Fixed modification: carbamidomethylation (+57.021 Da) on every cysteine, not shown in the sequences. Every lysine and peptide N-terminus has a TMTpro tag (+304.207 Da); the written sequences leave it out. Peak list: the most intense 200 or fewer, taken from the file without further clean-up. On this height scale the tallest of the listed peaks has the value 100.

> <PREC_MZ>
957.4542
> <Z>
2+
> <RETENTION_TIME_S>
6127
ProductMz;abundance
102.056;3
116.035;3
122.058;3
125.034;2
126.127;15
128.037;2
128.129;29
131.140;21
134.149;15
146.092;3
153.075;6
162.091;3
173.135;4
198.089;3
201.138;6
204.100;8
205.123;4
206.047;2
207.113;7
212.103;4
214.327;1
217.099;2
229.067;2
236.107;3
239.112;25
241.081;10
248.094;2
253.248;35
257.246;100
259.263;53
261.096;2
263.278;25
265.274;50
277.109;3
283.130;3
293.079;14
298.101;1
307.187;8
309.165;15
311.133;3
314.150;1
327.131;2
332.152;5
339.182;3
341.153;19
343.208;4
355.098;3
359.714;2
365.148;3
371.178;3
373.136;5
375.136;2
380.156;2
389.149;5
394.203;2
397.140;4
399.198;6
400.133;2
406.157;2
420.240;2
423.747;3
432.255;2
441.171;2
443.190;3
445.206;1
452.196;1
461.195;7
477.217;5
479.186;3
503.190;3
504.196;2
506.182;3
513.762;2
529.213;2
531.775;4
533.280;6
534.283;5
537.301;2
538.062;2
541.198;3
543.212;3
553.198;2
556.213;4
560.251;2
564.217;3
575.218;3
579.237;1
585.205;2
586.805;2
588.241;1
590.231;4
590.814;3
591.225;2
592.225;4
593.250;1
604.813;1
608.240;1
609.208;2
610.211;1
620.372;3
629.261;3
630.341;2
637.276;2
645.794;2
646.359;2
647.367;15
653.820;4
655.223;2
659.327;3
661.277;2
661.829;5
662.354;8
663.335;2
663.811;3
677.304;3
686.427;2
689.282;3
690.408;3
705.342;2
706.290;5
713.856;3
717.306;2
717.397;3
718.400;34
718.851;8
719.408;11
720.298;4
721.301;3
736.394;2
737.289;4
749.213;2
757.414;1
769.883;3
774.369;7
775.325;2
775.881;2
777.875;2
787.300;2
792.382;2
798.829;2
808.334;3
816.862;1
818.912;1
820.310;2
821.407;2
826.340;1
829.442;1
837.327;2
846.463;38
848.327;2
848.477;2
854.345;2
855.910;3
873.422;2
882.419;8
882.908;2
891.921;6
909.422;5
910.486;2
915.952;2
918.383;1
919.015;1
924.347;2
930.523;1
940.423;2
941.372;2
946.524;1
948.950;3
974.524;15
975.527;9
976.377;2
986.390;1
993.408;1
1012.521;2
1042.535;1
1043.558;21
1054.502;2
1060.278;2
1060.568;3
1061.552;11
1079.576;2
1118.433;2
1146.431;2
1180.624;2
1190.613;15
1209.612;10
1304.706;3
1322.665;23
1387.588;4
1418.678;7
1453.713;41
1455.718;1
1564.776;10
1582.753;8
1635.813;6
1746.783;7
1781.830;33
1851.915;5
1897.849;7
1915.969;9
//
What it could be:
#1 DNLAQQSFNMEQAN - very strong
Modified residues: only the fixed ones; Formula: C73[13C]7H125N21[15N]2O29S; Theoretical neutral mass: 1912.8910 Da; Precursor error: +1.5 ppm; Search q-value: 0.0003; Precursor neutral mass: 1912.894 Da; Termini: one end was not made by the enzyme
Fragment ions: 204.100: y2, 332.152: y3, 461.195: y4, 706.290: y6, 420.240: b1, 647.367: b3, 718.400: b4, 846.463: b5, 974.524: b6, 1061.552: b7, 1322.665: b9, 1453.713: b10, 1582.753: b11, 1781.830: b13, 116.035: y1-NH3, 443.190: y4-H2O, 575.218: y5-NH3, 630.341: b3-NH3, 829.442: b5-NH3, 1043.558: b7-H2O, 1190.613: b8-H2O, 690.408: a4, 946.524: a6, 948.950: precursor-NH3++, 375.136: NME internal, 389.149: MEQ internal, 503.190: NMEQ internal, 102.056: immonium E, 126.127: reporter, 128.129: reporter, 131.140: reporter, 134.149: reporter, 504.196: NMEQ internal isotope, 719.408: b4 isotope, 975.527: b6 isotope

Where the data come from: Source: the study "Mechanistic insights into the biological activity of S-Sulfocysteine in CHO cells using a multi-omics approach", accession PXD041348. The sample was prepared from Cricetulus griseus. The sample: run type: fraction series; strain: CHO-K1 GS; material: cells; extract: tryptic peptides, high pH reversed-phase fraction; fraction: fraction 2. Peptides were generated by digestion with trypsin. Mass spectrometer: timsTOF Pro.